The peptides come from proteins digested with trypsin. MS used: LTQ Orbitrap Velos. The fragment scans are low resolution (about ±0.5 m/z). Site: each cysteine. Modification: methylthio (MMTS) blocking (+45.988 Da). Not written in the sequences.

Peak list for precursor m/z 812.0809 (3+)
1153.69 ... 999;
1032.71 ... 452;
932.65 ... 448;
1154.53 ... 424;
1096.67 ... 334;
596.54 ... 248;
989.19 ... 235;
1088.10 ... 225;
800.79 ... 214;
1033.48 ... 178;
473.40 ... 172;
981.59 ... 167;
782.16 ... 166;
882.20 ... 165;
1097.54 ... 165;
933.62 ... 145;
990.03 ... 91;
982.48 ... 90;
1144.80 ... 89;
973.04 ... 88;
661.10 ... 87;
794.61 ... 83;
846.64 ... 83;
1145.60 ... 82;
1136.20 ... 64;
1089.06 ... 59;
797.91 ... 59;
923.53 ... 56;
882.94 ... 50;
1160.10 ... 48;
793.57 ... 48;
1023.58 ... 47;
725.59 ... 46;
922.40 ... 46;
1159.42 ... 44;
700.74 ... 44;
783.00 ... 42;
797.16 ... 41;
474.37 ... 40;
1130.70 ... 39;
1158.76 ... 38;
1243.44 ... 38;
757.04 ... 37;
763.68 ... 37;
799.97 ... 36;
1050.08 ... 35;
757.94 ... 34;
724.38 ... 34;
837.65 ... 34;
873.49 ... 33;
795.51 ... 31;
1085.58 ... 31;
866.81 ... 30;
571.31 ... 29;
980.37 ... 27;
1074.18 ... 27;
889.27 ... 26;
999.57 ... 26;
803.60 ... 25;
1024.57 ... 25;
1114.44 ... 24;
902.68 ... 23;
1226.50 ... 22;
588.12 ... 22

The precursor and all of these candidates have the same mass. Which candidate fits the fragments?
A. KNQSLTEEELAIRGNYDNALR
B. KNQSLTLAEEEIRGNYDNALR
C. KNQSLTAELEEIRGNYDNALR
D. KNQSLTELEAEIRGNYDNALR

The answer is C. Matched b and y ion counts: 17 for A, 20 for B, 22 for C and 19 for D.

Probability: 99%
Annotated peaks: y4 at 473.40 | y8 at 922.40 | y10²⁺ at 596.54 | y11²⁺ at 661.10 | y13²⁺ at 782.16 | y14²⁺ at 846.64 | y15²⁺ at 882.20 | y16²⁺ at 932.65 | y17²⁺ at 989.19 | y18²⁺ at 1032.71 | y19²⁺ at 1096.67 | y20²⁺ at 1153.69 | b10 at 1114.44 | b13²⁺ at 757.04 | b17²⁺ at 981.59 | b19²⁺ at 1074.18 | b20²⁺ at 1130.70 | y20-H2O²⁺ at 1144.80 | y4 isotope at 474.37